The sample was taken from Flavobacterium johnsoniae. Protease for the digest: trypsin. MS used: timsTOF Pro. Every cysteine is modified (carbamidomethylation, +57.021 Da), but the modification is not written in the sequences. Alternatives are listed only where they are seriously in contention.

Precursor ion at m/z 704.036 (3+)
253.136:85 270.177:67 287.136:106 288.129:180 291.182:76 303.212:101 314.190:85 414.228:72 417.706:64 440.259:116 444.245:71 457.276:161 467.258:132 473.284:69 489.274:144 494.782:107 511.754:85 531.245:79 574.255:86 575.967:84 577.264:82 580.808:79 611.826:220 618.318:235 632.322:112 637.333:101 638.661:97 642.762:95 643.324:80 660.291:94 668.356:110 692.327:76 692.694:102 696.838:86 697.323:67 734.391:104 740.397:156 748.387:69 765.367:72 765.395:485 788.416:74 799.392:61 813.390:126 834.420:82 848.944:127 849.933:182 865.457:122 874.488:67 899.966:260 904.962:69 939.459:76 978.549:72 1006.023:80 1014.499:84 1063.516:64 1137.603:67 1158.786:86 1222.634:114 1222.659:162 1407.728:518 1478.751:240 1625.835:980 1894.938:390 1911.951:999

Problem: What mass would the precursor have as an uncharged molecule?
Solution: Computed: 2109.086 Da. Method: (m/z − 1.00728) × 3.

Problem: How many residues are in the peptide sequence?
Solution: 20 amino acid residues.

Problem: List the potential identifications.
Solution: VVNTAFAGQSTGLVFEGEKR (confident)

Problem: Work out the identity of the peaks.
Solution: y2+ 303.21 | y4+ 489.27 | y5+ 618.32 | y6+ 765.40 | y11+ 1222.63 | y11++ 611.83 | y13+ 1407.73 | y14+ 1478.75 | y15+ 1625.84 | y16++ 848.94 | y18+ 1911.95 | y19++ 1006.02 | b4+ 414.23 | y18-NH3+ 1894.94 | b5-H2O+ 467.26 | NTA internal 287.14

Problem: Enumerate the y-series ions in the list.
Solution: y2, y4, y5, y6, y11, y13, y14, y15, y16, y18 and y19.

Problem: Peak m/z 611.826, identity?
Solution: For m/z 611.826, the assignment is y11++: the last 11 residues (STGLVFEGEKR), charge 2+.